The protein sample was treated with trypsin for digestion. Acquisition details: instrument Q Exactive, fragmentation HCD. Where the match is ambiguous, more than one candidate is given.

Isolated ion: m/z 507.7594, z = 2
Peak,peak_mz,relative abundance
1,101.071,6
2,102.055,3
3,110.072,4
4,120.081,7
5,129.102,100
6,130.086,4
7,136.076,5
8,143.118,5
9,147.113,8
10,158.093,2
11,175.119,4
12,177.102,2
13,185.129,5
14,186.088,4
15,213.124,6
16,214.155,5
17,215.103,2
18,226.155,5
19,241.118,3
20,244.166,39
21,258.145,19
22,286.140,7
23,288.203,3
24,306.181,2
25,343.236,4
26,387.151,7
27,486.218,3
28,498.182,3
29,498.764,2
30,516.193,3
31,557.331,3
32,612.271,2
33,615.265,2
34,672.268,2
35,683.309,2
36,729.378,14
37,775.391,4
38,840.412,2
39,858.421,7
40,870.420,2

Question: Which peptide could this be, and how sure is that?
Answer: (+57.02)-VEGDVDVPK 0.90

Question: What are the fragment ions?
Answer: E immonium = 102.055, a1+ = 129.102, y1-NH3+ = 130.086, y1+ = 147.113, int(DV) = 215.103, y2-H2O+ = 226.155, y2+ = 244.166, a2+ = 258.145, b2+ = 286.140, y3+ = 343.236, int(GDVD) = 387.151, y5+ = 557.331, y7+ = 729.378, y8-H2O+ = 840.412, y8+ = 858.421

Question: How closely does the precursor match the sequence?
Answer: The expected m/z is 507.7587, making the error +1.3 ppm.